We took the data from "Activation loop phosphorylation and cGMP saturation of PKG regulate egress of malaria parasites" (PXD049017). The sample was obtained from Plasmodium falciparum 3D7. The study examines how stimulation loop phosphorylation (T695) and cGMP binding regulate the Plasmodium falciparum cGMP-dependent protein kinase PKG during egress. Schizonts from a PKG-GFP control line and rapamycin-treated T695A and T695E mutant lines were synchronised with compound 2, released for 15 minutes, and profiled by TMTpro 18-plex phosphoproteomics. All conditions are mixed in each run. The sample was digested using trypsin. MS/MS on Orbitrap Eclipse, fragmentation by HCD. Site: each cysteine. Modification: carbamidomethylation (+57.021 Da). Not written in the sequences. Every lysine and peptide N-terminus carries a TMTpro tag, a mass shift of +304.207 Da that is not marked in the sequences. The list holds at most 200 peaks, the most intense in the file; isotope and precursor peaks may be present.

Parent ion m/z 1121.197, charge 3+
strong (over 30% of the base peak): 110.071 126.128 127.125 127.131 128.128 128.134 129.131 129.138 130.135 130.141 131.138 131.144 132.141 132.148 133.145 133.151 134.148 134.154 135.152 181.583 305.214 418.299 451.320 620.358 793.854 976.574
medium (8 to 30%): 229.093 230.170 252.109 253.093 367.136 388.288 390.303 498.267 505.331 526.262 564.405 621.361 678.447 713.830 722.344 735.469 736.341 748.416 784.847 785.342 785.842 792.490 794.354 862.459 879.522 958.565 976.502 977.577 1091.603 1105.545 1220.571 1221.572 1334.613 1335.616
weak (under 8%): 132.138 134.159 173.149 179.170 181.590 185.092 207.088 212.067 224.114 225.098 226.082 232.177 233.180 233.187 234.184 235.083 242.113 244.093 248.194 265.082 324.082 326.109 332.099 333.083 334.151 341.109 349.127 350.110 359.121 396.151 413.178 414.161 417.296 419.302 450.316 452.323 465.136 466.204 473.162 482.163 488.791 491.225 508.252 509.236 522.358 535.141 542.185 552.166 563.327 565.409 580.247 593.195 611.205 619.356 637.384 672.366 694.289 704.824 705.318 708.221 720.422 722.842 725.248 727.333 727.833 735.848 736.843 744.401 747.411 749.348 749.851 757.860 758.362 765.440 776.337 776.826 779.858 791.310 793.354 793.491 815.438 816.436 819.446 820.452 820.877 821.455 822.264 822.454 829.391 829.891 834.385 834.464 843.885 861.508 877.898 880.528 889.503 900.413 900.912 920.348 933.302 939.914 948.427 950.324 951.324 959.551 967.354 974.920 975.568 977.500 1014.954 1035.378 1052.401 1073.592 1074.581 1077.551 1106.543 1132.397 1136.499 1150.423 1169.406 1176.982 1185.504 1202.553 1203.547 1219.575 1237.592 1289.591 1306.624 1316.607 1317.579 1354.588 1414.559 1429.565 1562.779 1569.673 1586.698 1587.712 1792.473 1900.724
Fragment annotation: y1 = 451.320 | y2 = 564.405 | y3 = 678.447 | y4 = 735.469 | y5 = 792.490 | y6 = 879.522 | y7 = 976.574 | y7 2+ = 488.791 | y8 = 1091.603 | y12 = 1562.779 | b1 = 418.299 | b2 = 505.331 | b3 = 620.358 | b4 = 748.416 | b5 = 862.459 | b6 = 976.502 | b7 = 1105.545 | b8 = 1220.571 | b9 = 1334.613 | b10 2+ = 736.341 | b11 = 1586.698 | b11 2+ = 793.854 | b13 2+ = 900.413 | y6-H2O = 861.508 | y7-H2O = 958.565 | y7-NH3 = 959.551 | y8-H2O = 1073.592 | y8-NH3 = 1074.581 | b8-H2O = 1202.553 | b8-NH3 = 1203.547 | b9-H2O = 1316.607 | b9-NH3 = 1317.579 | b10-H2O 2+ = 727.333 | b10-NH3 2+ = 727.833 | b11-NH3 = 1569.673 | b11-H2O 2+ = 784.847 | b11-NH3 2+ = 785.342 | b12-H2O 2+ = 834.385 | b14-H2O 2+ = 948.427 | a1 = 390.303 | a4 = 720.422 | a5 = 834.464 | a7 = 1077.551 | a9 = 1306.624 | int. PS = 185.092 | int. NH-CO = 224.114 | int. HD-CO = 225.098 | int. NN = 229.093 | int. PSG = 242.113 | int. DQ = 244.093 | int. NH = 252.109 | int. HD = 253.093 | int. NED-H2O = 341.109 | int. NED = 359.121 | int. DNH = 367.136 | int. PSGGN = 413.178 | int. NHDV = 466.204 | int. NNED = 473.162 | int. DNHD = 482.163 | int. PSGGNL = 526.262 | imm. H = 110.071 | whole tag = 305.214 | tag reporter = 126.128 | tag reporter = 127.125 | tag reporter = 127.131 | tag reporter = 128.128 | tag reporter = 128.134 | tag reporter = 129.131 | tag reporter = 129.138 | tag reporter = 130.135 | tag reporter = 130.141 | tag reporter = 131.138 | tag reporter = 131.144 | tag reporter = 132.138 | tag reporter = 132.141 | tag reporter = 132.148 | tag reporter = 133.145 | tag reporter = 133.151 | tag reporter = 134.148 | tag reporter = 134.154 | tag reporter = 134.159 | tag reporter = 135.152 | b1 iso1 = 419.302 | y1 iso1 = 452.323 | y2 iso1 = 565.409 | b3 iso1 = 621.361 | b10 2+ iso1 = 736.843 | b11-NH3 2+ iso1 = 785.842 | y5 iso1 = 793.491 | b11 2+ iso1 = 794.354 | y6 iso1 = 880.528 | b13 2+ iso1 = 900.912 | b6 iso1 = 977.500 | y7 iso1 = 977.577 | b7 iso1 = 1106.543 | b8 iso1 = 1221.572 | b9 iso1 = 1335.616 | b11 iso1 = 1587.712
ID: LSDQNNEDNHDVNNNNEDPSGGNLK
ID confidence: confident
Theoretical neutral mass: 3360.5700 Da
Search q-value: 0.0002
Protein: Uncharacterized protein (PF3D7_1369500, A0A5K1K8X7)
Protein's organism: Plasmodium falciparum
Residues the ladder does not order: V12-N13, N14-E17